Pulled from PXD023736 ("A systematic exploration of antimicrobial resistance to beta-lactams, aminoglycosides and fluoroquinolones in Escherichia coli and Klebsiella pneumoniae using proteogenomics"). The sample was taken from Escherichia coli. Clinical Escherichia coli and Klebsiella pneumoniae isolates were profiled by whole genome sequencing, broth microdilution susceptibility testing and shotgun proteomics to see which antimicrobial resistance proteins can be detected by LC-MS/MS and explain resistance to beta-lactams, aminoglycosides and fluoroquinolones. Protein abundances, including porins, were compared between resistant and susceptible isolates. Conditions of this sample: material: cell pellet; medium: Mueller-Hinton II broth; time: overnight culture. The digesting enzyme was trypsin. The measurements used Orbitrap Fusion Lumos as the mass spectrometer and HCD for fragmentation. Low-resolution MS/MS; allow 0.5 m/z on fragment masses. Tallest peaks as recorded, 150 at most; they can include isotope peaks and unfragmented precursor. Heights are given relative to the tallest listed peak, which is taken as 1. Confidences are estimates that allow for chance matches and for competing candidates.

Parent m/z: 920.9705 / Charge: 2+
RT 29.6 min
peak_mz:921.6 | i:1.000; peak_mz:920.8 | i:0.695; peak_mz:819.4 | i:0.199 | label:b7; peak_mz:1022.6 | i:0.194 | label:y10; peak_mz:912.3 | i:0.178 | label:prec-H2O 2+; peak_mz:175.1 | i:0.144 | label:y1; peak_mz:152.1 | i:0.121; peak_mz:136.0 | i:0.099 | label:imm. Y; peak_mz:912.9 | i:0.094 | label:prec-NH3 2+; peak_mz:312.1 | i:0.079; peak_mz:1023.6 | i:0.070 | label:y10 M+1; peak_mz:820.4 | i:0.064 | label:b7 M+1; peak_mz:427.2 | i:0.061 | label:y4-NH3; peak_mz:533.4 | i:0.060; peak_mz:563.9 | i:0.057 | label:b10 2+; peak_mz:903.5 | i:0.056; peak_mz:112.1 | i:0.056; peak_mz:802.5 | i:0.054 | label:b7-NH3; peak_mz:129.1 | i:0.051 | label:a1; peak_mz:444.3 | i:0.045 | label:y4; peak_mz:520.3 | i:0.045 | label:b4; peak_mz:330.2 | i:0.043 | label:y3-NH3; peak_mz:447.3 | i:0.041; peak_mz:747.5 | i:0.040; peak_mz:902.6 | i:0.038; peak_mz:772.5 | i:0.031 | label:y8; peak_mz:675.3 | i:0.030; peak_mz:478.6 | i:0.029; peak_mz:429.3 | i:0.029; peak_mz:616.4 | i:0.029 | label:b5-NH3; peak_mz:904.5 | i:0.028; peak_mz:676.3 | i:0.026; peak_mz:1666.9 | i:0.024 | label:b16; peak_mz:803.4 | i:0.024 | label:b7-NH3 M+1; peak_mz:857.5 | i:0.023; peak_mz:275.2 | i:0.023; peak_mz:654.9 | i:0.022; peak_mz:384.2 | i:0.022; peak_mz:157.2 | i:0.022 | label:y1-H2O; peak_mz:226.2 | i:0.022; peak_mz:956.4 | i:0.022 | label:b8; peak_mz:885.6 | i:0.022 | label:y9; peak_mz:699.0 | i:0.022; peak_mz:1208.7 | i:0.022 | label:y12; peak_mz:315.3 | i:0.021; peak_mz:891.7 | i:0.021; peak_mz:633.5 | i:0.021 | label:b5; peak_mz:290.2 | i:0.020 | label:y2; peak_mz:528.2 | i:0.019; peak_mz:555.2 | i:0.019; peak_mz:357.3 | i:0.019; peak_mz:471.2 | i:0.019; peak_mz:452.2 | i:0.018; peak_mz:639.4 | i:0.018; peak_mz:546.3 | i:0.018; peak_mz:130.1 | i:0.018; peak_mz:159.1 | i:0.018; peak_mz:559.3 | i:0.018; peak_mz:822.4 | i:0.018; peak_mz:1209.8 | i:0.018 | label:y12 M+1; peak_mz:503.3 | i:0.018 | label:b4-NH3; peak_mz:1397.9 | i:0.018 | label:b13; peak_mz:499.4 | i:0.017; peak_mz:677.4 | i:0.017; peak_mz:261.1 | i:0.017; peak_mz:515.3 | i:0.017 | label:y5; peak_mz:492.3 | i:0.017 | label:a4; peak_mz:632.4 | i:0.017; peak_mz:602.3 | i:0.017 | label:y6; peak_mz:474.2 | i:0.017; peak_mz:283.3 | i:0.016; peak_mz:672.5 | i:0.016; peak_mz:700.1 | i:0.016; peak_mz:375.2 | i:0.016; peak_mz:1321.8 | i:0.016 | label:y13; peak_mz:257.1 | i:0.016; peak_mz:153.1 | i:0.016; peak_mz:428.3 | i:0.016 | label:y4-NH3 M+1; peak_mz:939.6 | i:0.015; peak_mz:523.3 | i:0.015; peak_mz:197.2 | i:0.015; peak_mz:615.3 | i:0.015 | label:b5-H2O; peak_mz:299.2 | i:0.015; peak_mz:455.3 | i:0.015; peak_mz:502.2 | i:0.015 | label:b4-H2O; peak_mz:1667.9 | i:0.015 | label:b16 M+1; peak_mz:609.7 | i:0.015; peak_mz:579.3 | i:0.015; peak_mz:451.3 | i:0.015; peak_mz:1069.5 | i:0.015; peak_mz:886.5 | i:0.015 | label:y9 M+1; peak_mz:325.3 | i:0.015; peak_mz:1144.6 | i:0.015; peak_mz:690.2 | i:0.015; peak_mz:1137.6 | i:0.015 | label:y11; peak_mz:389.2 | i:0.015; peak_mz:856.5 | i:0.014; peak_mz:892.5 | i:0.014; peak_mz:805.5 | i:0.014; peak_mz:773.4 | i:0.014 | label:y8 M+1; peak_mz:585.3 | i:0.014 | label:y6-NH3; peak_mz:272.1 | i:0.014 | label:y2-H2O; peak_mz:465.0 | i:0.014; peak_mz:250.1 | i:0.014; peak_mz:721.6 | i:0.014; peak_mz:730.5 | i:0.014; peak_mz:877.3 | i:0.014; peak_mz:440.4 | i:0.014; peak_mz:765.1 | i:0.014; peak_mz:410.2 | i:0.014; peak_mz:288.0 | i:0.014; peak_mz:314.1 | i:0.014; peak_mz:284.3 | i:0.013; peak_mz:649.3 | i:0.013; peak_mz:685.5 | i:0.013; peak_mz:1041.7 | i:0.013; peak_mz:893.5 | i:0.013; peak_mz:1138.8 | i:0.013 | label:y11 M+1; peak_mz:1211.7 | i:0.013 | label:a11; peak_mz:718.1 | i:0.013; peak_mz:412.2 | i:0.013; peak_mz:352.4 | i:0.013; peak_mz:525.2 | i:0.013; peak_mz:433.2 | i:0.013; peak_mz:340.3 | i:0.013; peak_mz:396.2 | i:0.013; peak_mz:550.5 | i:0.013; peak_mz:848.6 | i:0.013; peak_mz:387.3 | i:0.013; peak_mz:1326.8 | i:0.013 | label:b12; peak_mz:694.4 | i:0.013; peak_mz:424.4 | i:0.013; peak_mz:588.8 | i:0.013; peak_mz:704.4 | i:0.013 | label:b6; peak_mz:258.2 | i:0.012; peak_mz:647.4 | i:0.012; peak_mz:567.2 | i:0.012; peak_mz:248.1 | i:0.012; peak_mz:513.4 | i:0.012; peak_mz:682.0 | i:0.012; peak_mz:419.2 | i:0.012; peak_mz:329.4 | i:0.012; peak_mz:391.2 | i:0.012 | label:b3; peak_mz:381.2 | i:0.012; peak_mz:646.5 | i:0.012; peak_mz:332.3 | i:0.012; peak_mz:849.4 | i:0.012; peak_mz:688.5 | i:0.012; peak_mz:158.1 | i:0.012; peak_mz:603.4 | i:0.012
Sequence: RYAEIADHLGLSAPGDR, probability 99%
Modified residues: none
Chemical formula: C79H125N25O26
Explained intensity: 35%
Cleavages seen: 13 of 16
Observed mass: 1839.926 Da
Residues whose order the peaks leave open: R1-A3, P14-G15